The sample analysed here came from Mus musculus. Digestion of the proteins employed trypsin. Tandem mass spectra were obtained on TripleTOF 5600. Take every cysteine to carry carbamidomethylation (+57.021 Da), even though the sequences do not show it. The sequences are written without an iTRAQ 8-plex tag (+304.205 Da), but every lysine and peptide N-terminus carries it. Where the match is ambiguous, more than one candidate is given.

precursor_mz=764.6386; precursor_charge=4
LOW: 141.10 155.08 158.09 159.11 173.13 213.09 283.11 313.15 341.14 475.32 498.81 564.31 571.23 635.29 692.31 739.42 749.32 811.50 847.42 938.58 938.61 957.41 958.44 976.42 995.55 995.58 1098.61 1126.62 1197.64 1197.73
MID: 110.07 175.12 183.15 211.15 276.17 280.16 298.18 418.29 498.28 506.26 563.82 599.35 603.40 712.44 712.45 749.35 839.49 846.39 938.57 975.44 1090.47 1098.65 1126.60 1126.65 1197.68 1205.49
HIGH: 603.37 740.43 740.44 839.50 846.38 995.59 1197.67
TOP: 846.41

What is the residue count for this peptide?
It contains 27 residues.

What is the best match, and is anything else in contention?
LGQHVVGMAPLSVGSLDDEPGGETETR (firm)

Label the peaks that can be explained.
  110.07 imm(H)
  155.08 PG internal
  158.09 y1-NH3
  175.12 y1
  183.15 PL-CO internal
  211.15 PL internal
  276.17 y2
  280.16 PLS-H2O internal
  298.18 PLS internal
  341.14 EPGG internal
  418.29 b1
  475.32 b2
  506.26 y4
  563.82 b8^2
  571.23 PGGETE internal
  603.37 b3
  635.29 y5
  692.31 y6
  712.44 a4
  739.42 b12-NH3^2
  740.44 b4
  749.35 y7
  839.50 b5
  846.39 y8
  938.58 b6
  957.41 y9-H2O
  975.44 y9
  995.59 b7
  1090.47 y10
  1098.65 a8
  1126.62 b8
  1197.68 b9
  1205.49 y11

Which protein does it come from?
Elongation factor Ts, mitochondrial (Tsfm, Q9CZR8), residues 255 to 281.

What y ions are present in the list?
y1, y2, y4, y5, y6, y7, y8, y9, y10 and y11.